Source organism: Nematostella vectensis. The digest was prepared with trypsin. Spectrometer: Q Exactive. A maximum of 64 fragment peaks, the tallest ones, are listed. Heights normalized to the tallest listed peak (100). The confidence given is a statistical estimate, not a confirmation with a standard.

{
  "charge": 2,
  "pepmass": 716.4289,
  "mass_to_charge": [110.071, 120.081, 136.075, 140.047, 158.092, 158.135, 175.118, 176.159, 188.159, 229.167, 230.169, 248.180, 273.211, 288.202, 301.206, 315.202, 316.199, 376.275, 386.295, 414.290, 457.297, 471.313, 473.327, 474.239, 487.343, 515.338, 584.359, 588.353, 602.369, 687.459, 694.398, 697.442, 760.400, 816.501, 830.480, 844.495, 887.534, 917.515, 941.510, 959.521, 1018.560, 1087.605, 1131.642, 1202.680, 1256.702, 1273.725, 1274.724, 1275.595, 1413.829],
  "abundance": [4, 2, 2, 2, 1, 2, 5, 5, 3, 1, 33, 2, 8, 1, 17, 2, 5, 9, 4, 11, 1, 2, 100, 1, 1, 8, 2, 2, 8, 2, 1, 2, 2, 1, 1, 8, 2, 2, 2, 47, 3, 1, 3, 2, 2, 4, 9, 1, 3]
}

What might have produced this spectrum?
  [TMT6plex]-ALTSLEDPK[TMT6plex] - confident

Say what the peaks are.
[(376.275, "y1"), (473.327, "y2"), (588.353, "y3"), (830.480, "y5"), (917.515, "y6"), (1018.560, "y7"), (1131.642, "y8"), (301.206, "b1"), (414.290, "b2"), (515.338, "b3"), (602.369, "b4"), (844.495, "b6"), (959.521, "b7"), (584.359, "b4-H2O"), (697.442, "b5-H2O"), (941.510, "b7-H2O"), (273.211, "a1"), (386.295, "a2"), (487.343, "a3"), (816.501, "a6"), (230.169, "whole tag")]